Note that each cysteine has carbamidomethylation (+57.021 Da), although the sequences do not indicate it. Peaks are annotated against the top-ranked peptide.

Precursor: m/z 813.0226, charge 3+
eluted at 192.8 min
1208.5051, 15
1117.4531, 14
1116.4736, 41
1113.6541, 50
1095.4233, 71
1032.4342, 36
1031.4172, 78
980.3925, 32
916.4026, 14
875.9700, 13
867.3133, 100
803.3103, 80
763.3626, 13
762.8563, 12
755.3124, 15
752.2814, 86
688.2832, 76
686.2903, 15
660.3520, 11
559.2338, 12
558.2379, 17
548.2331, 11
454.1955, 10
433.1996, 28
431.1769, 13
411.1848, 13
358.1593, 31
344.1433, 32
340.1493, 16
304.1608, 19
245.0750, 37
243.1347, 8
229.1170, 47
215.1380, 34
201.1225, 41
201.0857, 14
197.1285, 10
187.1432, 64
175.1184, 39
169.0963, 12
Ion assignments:
- y(1) +R, 175.1184
- y(2) +E, 304.1608
- y(3) +E, 433.1996
- y(4) +D, 548.2331
- y(6) +GM(+15.99), 752.2814
- y(7) +D, 867.3133
- y(8) +I, 980.3925
- y(9) +D, 1095.4233
- y(10) +L, 1208.5051
- b(2) +ED, 245.0750
- b(3) +L, 358.1593
- b(5) +AE, 558.2379
- b(6) +Q, 686.2903
- b(10), 1116.4736
- y(6)-CH4SO, 688.2832
- y(7)-CH4SO, 803.3103
- y(8)-CH4SO, 916.4026
- y(9)-CH4SO, 1031.4172
- b(3)-H2O, 340.1493
- b(4)-H2O, 411.1848
- b(7)-H2O, 755.3124
- internal-AE, 201.0857
- internal-SI, 201.1225
- internal-DL, 229.1170
- internal-IDD, 344.1433
- internal-SIDD, 431.1769
Proposed sequence: EDLAEQSIDDLLDIDGM(+15.99)DEER
Posterior probability: 99%
Modified residues: oxidation on M17; Formula: C98H157N25O45S; Calculated monoisotopic mass: 2436.0486 Da; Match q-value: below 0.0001; From protein: Transcription termination/antitermination protein NusA (nusA, Q9HV54); Position in protein: 459-479

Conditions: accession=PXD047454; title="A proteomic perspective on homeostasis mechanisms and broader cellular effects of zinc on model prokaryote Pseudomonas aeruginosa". Sampled organism(s): Pseudomonas aeruginosa PAO1. Conditions of this sample: material: cells; medium: M9 minimal medium; time: 16 h (mid-log phase). The peptides result from digestion with trypsin. Recorded on Q Exactive.